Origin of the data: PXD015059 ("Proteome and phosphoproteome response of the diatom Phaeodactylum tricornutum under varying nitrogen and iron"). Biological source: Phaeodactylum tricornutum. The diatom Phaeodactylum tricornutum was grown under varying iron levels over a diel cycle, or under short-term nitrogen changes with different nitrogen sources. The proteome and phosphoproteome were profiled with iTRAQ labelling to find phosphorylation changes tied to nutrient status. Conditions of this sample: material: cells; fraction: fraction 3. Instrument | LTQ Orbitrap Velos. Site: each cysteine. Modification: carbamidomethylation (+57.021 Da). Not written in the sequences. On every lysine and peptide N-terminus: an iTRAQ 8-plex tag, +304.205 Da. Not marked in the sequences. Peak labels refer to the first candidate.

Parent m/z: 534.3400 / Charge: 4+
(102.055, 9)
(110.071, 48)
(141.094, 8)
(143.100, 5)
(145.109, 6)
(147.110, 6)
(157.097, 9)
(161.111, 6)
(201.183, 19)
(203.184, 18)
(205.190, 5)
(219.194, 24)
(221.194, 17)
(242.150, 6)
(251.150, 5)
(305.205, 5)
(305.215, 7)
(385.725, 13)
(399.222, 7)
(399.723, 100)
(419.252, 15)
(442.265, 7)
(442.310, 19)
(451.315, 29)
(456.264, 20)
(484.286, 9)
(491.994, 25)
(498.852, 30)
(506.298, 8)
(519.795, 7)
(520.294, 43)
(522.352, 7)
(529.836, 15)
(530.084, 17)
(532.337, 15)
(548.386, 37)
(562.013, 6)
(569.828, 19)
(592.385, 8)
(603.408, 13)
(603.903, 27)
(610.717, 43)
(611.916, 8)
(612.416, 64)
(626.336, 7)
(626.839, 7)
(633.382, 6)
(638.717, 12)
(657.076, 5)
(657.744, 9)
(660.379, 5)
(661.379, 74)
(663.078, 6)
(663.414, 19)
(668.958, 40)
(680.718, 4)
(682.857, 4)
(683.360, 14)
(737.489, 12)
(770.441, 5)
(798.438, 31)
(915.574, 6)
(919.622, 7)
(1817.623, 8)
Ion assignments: y1 = 451.315, y2^2+ = 442.310, y3^2+ = 498.852, y4^2+ = 548.386, y5^2+ = 612.416, y6^2+ = 668.958, y7^2+ = 737.489, y7^3+ = 491.994, b1 = 419.252, b2 = 532.337, b3 = 661.379, b4 = 798.438, b4^2+ = 399.723, b5^2+ = 456.264, b6^2+ = 520.294, b7^2+ = 569.828, b9^3+ = 562.013, y5-NH3^2+ = 603.903, a3 = 633.382, a4 = 770.441, precursor-H2O^4+ = 529.836, precursor-NH3^4+ = 530.084, IQ internal = 242.150, HI internal = 251.150, immonium E = 102.055, immonium H = 110.071, tag ion = 305.215
Putative IDs: {"NLEHIQVLKK": 0.99}
Modified residues: only the fixed ones
Elemental formula: C76[13C]21H168N25[15N]3O24
Precursor neutral mass: 2133.331 Da
Order not fixed by the main ion series: none